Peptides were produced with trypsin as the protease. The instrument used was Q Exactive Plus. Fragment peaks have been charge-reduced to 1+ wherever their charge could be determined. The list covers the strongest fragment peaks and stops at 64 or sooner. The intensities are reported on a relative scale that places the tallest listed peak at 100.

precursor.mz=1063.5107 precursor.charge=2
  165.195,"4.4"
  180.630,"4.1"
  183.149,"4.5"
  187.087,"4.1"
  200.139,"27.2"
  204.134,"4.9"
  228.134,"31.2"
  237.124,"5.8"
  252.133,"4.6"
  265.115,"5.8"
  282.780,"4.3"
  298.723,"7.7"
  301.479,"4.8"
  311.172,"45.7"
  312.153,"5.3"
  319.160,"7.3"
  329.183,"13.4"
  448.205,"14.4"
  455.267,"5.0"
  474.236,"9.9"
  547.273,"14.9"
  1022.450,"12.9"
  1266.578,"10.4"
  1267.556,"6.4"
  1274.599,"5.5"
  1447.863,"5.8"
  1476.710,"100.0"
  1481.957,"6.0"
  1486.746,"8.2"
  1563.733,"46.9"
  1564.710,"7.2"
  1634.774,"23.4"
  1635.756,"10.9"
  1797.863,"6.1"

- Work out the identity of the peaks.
  204.134 = y2, 319.160 = y3, 448.205 = y4, 547.273 = y5, 1022.450 = y9, 1266.578 = y11, 1476.710 = y13, 1563.733 = y14, 1634.774 = y15, 1797.863 = y16, 228.134 = b2, 329.183 = b3, 311.172 = b3-H2O, 312.153 = b3-NH3, 474.236 = b4-H2O, 200.139 = a2, 455.267 = int. PIML

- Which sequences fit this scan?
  {"NLTYASPIMLEC(+57.02)SVVEDGK": "99%"}

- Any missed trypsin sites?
  No site was missed.

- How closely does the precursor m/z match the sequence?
  The computed m/z is 1063.5108; the error is therefore -0.1 ppm.

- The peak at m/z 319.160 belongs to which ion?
  The peak at m/z 319.160 is assigned to y3, which represents the last 3 residues (DGK), charge 1+.

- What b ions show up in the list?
  b2 and b3.